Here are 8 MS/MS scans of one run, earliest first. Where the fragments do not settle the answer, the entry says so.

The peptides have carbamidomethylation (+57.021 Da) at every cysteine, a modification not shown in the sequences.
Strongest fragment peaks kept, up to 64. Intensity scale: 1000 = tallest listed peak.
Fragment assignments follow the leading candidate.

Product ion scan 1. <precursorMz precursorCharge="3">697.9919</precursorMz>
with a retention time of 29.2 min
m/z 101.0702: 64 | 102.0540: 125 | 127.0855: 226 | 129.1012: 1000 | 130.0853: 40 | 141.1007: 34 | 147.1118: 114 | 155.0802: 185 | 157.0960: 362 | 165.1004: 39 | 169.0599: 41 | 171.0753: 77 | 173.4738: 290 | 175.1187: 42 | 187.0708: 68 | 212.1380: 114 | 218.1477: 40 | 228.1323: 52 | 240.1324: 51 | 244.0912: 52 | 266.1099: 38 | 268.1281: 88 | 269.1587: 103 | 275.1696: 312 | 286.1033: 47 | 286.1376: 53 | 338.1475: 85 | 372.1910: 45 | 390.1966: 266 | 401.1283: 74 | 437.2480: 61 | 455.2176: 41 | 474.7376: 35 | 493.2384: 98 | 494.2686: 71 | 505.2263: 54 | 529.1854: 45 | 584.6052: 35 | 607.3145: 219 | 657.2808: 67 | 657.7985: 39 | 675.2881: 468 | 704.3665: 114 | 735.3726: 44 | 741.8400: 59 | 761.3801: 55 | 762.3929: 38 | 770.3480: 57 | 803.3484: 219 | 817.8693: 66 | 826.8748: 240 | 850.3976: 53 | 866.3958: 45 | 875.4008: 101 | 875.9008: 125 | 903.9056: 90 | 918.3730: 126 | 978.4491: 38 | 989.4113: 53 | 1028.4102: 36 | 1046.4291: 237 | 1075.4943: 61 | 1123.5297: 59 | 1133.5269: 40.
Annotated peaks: none
Ranking: no confident match

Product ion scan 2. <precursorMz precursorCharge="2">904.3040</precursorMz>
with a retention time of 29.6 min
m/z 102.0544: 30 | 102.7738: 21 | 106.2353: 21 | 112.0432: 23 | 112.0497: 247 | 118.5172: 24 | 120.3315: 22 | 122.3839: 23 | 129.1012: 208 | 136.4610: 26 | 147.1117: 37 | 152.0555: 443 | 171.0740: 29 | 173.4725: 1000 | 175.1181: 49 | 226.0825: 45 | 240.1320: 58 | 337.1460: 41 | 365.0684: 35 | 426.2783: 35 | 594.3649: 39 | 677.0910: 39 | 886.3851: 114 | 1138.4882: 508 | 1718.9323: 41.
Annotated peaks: none
Ranking: no reliable match

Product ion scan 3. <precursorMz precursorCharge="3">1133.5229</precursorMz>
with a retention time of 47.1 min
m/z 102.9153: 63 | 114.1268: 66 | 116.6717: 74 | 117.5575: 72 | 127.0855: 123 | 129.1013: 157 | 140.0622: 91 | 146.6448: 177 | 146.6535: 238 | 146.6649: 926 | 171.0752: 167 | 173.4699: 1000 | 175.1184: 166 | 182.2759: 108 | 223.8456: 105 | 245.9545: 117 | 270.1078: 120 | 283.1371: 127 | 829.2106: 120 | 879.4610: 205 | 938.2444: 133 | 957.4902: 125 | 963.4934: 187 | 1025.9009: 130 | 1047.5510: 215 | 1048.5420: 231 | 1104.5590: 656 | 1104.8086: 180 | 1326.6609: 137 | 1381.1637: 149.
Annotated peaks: none
Ranking: none found

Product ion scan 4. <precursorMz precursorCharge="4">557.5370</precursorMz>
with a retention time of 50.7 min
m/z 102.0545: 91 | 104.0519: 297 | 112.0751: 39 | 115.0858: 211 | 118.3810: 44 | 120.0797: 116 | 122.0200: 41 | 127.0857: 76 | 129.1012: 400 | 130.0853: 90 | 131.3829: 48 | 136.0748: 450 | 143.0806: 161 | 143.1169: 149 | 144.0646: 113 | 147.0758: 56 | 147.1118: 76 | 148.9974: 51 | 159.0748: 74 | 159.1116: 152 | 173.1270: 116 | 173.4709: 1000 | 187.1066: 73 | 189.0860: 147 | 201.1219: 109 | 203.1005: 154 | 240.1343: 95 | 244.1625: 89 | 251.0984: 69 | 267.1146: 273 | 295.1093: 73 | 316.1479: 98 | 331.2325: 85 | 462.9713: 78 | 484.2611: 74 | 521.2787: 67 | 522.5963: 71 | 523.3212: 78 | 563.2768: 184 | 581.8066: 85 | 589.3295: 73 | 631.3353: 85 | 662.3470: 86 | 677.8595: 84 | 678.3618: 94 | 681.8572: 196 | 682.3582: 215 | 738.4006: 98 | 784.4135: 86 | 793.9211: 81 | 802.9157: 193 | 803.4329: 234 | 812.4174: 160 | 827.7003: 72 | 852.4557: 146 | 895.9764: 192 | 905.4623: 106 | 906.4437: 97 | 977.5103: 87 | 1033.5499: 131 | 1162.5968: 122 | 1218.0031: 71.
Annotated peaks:
* 563.2768 = y5
* 662.3470 = y6 +V
* 905.4623 = y8 +DK
* 1033.5499 = y9 +K
* 1162.5968 = y10 +E
* 581.8066 = y10 2+
* 631.3353 = y11 2+ +V
* 681.8572 = y12 2+ +T
* 738.4006 = y13 2+ +I
* 802.9157 = y14 2+ +E
* 852.4557 = y15 2+ +V
* 895.9764 = y16 2+ +S
* 977.5103 = y17 2+ +Y
* 143.0806 = b2 +AA
* 522.5963 = b14 3+
* 793.9211 = y14-H2O 2+
* 115.0858 = a2
* 316.1479 = int(SVE)
* 102.0545 = imm E
* 104.0519 = imm M
* 136.0748 = imm Y
* 682.3582 = y12 2+ isotope
Ranking:
* AAMYSVEITVEKDKVTGETR (confidence 99%)
Molecular formula: C95H159N25O34S; Explained intensity: 40%; Backbone bonds with an ion: 13 of 19; Source protein: Paralemmin-1 (PALM, O75781); Residues whose order the peaks leave open: D13-K14, T16-R20

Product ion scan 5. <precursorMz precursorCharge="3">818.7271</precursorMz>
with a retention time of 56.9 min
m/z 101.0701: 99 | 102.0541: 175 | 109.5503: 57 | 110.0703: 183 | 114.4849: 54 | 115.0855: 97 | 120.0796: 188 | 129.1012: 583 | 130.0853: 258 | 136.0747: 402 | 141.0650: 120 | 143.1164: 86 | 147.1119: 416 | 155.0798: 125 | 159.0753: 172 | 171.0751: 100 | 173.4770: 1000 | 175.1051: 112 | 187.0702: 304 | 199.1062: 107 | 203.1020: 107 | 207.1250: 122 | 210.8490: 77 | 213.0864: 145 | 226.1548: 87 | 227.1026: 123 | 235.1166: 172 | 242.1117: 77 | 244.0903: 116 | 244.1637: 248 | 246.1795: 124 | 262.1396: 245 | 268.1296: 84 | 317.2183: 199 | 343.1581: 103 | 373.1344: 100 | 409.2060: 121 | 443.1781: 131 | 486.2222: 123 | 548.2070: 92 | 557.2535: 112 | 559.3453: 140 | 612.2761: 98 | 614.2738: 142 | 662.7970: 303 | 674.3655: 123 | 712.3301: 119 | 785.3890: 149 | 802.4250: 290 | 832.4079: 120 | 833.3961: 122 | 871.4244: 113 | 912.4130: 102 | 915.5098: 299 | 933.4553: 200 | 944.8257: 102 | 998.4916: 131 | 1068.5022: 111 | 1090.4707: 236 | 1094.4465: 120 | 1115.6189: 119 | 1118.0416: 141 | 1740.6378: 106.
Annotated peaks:
* 147.1119 = y1 +K
* 246.1795 = y2 +V
* 317.2183 = y3 +A
* 559.3453 = y5 +EI
* 674.3655 = y6 +D
* 802.4250 = y7 +Q
* 915.5098 = y8 +I
* 1115.6189 = y10 +SL
* 187.0702 = b2 +AD
* 373.1344 = b4 +EG
* 129.1012 = y1-H2O
* 130.0853 = y1-NH3
* 785.3890 = y7-NH3
* 242.1117 = b5-H2O 2+
* 159.0753 = a2
* 101.0701 = imm Q
* 102.0541 = imm E
Ranking:
* ADEGKKETS(ph)PESSLIQDEIAVK (confidence 65%)
* ADEGKKETSPES(ph)SLIQDEIAVK (confidence 15%)
* ADEGKKET(ph)SPESSLIQDEIAVK (confidence 5%)
Positional isomers that this scan does not fully resolve.
Source protein: Microtubule-associated protein 2 (MAP2, P11137)

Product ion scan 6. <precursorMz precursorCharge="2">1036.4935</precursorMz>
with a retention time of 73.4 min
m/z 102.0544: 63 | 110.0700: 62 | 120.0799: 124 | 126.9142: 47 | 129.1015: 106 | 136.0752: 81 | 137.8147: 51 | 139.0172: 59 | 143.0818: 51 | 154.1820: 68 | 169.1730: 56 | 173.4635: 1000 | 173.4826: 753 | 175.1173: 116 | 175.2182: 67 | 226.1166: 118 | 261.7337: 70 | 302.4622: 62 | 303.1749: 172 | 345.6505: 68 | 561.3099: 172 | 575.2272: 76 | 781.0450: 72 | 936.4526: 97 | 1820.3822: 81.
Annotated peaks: none
Ranking: no peptide assigned

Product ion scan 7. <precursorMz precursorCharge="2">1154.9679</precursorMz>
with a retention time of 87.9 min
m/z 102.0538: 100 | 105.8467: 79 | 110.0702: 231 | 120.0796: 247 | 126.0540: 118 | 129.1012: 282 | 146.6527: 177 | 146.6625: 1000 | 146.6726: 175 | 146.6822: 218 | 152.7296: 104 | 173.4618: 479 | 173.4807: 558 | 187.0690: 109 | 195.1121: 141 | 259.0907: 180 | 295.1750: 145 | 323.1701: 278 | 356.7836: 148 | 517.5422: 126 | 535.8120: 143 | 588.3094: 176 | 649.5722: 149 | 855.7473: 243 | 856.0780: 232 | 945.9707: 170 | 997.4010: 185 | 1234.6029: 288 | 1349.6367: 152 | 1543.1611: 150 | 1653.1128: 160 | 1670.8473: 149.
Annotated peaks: none
Ranking: unknown

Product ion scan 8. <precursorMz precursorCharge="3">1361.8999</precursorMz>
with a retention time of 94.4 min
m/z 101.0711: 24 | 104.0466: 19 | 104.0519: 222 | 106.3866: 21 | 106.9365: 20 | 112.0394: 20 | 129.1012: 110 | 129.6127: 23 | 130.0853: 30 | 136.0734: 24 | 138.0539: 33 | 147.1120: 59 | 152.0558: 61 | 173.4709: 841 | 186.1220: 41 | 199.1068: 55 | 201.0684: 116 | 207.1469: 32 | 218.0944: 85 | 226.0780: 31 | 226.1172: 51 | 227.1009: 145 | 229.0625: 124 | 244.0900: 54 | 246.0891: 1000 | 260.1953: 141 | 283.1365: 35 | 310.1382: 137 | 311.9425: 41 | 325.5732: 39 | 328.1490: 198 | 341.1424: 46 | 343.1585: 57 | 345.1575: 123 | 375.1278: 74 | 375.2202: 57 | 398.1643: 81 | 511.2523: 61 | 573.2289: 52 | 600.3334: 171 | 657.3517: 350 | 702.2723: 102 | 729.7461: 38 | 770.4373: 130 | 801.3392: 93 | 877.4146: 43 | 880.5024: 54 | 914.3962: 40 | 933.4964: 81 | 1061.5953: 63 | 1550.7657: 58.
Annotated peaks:
* 147.1120 = y1 +K
* 260.1953 = y2 +L
* 375.2202 = y3 +D
* 600.3334 = y5 +PQ
* 657.3517 = y6 +G
* 770.4373 = y7 +L
* 933.4964 = y8 +Y
* 1061.5953 = y9 +K
* 1550.7657 = y14
* 246.0891 = b2 +MN
* 345.1575 = b3 +V
* 129.1012 = y1-H2O
* 130.0853 = y1-NH3
* 229.0625 = b2-NH3
* 218.0944 = a2
* 199.1068 = int(PE-CO)
* 226.1172 = int(PQ)
* 227.1009 = int(PE)
* 244.0900 = int(NE)
* 283.1365 = int(GPQ)
* 310.1382 = int(PET-H2O)
* 328.1490 = int(PET)
* 341.1424 = int(PQD)
* 343.1585 = int(NEV)
* 398.1643 = int(GPQD)
* 573.2289 = int(PETMN)
* 702.2723 = int(PETMNE)
* 101.0711 = imm Q
* 104.0519 = imm M
* 136.0734 = imm Y
Ranking:
* MNVPETMNEVLDMS(ph)DDEGEDAMTGDTDKYLGPQDLK (confidence 55%)
* MNVPET(ph)MNEVLDMSDDEGEDAMTGDTDKYLGPQDLK (confidence 25%)
Positional isomers that this scan does not fully resolve.
Source protein: Isoform 5 of Ankyrin-3 (ANK3, Q12955-7)

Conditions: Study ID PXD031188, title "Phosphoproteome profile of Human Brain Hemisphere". Species sampled: Homo sapiens. Conditions of this sample: material: brain, frontal cortex; hemisphere: right; extract: TiO2 phosphopeptide enrichment. Enzyme used for proteolysis: trypsin. The spectra come from Orbitrap Fusion, and fragmentation was by HCD.